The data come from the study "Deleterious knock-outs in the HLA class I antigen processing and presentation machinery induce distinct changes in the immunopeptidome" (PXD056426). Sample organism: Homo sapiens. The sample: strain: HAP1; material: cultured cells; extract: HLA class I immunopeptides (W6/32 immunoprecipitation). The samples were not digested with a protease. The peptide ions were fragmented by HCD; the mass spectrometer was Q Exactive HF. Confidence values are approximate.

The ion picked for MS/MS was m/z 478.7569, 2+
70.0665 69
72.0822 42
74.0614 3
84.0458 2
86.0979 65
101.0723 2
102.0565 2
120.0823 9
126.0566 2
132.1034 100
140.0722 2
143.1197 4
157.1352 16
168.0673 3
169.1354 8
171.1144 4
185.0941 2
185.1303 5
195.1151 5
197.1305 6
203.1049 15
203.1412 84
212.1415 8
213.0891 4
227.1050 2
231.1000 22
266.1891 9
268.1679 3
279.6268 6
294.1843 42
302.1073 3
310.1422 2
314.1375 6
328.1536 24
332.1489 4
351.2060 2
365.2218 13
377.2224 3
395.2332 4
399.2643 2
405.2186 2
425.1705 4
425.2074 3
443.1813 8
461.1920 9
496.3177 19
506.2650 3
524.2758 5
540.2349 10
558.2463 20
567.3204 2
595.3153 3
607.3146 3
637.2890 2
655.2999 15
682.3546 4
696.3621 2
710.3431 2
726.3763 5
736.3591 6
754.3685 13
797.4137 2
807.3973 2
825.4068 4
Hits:
1) TETEPPVAL (confident, 99%)
Error: +13.6 ppm | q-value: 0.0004 | Protein match: Steroid hormone receptor ERR1 (ESRRA, P11474) | Protein's organism: Homo sapiens | Neutral mass: 955.499 Da
Peak annotations: immonium P 70.0665, immonium V 72.0822, a1 74.0614, immonium E-18 84.0458, immonium L/I 86.0979, immonium E 102.0565, y1 132.1034, internal VA-28 143.1197, internal PV-28 169.1354, internal VA 171.1144, y2-18 185.1303, internal PP 195.1151, internal PV 197.1305, a2 203.1049, y2 203.1412, b2-18 213.0891, internal EP 227.1050, b2 231.1000, internal PVA 268.1679, internal PPV 294.1843, internal TEP-18 310.1422, b3-18 314.1375, internal TEP 328.1536, b3 332.1489, internal PPVA 365.2218, y4 399.2643, internal TEPP 425.2074, b4-18 443.1813, b4 461.1920, y5 496.3177, b5-18 540.2349, b5 558.2463, b6-18 637.2890, b6 655.2999, a7 726.3763, b7-18 736.3591, b7 754.3685, a8 797.4137, b8-18 807.3973, b8 825.4068